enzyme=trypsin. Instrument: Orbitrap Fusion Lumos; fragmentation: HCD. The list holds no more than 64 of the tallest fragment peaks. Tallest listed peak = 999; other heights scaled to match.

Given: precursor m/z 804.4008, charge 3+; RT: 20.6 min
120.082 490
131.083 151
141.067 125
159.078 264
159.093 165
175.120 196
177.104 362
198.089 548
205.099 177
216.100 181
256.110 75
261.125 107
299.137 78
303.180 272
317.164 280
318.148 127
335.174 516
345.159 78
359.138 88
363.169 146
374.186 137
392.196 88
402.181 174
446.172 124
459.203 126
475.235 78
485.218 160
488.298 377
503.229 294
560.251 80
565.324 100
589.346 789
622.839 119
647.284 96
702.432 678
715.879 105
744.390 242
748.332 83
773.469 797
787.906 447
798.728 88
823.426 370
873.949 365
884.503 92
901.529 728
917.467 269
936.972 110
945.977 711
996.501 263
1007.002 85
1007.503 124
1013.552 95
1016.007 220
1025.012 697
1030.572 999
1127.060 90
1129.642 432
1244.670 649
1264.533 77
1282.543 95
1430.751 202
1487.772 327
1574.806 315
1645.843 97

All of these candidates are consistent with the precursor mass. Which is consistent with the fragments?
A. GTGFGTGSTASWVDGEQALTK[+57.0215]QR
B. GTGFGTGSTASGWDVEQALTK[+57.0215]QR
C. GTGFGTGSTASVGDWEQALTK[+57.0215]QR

The peptide is GTGFGTGSTASGWDVEQALTK[+57.0215]QR (B). Matched b and y ion counts: 23 for A, 30 for B and 23 for C.

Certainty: strong
Assignments: 1030.572 -> y8; 773.469 -> y6; 589.346 -> y4; 901.529 -> y7; 945.977 -> y17^2; 1025.012 -> y19^2; 702.432 -> y5; 1244.670 -> y10; 198.089 -> b3-H2O; 335.174 -> a4; 120.082 -> immonium F; 787.906 -> y13^2; 1129.642 -> y9; 488.298 -> y3; 823.426 -> y14^2; 873.949 -> y15^2; 177.104 -> internal GF-CO; 1487.772 -> y12; 1574.806 -> y13; 503.229 -> b6-H2O; 303.180 -> y2; 917.467 -> y16^2; 159.078 -> b2; 996.501 -> y18^2; 744.390 -> y12^2; 1016.007 -> y19-H2O^2; 1430.751 -> y11; 175.120 -> y1; 216.100 -> b3; 205.099 -> internal GF; 402.181 -> b5-H2O; 159.093 -> immonium W; 131.083 -> a2; 363.169 -> b4; 141.067 -> b2-H2O; 446.172 -> internal SGWD; 622.839 -> y10^2; 936.972 -> y17-H2O^2; 715.879 -> y11^2; 565.324 -> y9^2; 1645.843 -> y14; 647.284 -> b8-H2O; 1282.543 -> b14; 1013.552 -> y8-NH3; 884.503 -> y7-NH3; 1127.060 -> y21^2; 798.728 -> p-NH3^3; 359.138 -> internal GWD; 748.332 -> b9-H2O; 560.251 -> b7-H2O; 345.159 -> b4-H2O; 1264.533 -> b14-H2O